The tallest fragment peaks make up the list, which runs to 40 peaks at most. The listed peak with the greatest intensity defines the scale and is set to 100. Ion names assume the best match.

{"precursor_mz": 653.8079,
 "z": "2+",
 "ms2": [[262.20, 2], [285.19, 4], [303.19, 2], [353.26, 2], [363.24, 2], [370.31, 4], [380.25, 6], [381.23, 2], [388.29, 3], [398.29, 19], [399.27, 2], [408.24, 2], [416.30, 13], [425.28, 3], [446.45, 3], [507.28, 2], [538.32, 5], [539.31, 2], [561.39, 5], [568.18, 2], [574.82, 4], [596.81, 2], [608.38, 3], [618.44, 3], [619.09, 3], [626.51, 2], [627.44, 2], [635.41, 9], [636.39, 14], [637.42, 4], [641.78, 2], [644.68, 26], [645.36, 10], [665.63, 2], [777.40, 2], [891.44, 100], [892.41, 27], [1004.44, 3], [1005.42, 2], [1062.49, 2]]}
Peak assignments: 363.24 = y3, 608.38 = y6, 891.44 = y9, 1004.44 = y10, 574.82 = y12²⁺, 303.19 = b4, 416.30 = b5, 285.19 = b4-H2O, 398.29 = b5-H2O, 388.29 = a5, 644.68 = precursor-H2O²⁺, 399.27 = b5-H2O iso1, 892.41 = y9 iso1, 1005.42 = y10 iso1
Best hit: SAGSIPGEGSTSEK
Estimated probability: 90%
Molecular formula: C52H87N15O24 | Explained intensity: 69% | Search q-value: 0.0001 | Measured neutral mass: 1305.601 Da | Residues the ladder does not order: S1-A2, G3-S4, P6-E8, G9-T11, S12-K14

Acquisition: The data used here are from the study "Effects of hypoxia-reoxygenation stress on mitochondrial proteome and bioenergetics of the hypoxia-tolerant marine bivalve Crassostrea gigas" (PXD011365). Sample from Magallana gigas. Conditions of this sample: material: gill mitochondria; extract: phosphoprotein-enriched mitochondrial proteins. Digested with trypsin. Low-resolution MS/MS; allow 0.5 m/z on fragment masses.